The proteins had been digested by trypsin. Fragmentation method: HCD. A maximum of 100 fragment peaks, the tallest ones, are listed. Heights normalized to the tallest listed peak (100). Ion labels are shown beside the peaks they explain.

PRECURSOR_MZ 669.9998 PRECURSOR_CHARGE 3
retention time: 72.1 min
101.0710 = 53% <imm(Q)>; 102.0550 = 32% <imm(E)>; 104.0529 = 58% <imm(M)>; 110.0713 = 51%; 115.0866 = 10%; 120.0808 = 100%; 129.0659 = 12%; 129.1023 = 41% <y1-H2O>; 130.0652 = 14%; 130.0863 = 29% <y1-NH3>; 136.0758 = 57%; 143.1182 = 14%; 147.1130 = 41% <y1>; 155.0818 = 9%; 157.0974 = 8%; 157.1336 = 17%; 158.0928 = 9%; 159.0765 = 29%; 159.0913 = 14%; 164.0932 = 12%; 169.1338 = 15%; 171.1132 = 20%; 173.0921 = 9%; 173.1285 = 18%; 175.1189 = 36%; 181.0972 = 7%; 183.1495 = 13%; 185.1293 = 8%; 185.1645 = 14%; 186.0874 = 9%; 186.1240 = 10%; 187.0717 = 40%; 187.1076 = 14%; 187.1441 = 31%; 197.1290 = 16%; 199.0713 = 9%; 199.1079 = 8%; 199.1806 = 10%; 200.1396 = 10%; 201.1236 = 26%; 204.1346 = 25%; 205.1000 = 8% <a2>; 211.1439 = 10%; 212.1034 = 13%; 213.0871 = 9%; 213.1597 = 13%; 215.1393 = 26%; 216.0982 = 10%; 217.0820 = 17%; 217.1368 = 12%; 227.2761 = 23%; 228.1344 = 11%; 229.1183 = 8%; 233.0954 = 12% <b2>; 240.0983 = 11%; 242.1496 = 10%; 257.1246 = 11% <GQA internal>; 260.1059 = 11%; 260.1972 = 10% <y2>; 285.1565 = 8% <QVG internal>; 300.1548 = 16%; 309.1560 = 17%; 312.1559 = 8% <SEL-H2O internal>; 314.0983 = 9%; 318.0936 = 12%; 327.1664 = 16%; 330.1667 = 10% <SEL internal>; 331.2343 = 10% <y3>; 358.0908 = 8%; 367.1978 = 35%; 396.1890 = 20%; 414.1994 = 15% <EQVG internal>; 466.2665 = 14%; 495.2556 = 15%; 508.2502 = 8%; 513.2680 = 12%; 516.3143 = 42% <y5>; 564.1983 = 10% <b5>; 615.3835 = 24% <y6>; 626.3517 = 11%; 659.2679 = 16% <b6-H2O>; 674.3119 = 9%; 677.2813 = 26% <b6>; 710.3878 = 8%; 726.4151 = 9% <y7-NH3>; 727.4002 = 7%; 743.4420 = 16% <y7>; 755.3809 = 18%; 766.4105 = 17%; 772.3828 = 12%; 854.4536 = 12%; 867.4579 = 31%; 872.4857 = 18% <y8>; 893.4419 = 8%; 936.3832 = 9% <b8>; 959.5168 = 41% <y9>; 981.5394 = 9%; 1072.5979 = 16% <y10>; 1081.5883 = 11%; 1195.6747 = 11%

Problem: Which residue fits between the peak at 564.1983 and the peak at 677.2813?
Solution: With a residue mass of 113.0841, leucine or isoleucine (L/I) matches the gap of 113.0830.

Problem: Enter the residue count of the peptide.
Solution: Length: 18 residues.

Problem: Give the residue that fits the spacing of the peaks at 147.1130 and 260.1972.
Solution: The difference is 113.0842, which corresponds to leucine or isoleucine (L/I), residue mass 113.0841.

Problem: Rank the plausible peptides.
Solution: MTDSELMQLSEQVGQALK (confidence 0.99)

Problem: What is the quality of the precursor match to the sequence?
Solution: Using the theoretical m/z of 669.9957, one obtains an error of +6.1 ppm.

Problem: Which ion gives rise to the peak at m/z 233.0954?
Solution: The signal at m/z 233.0954 is annotated b2: the first 2 residues (MT), charge 1+.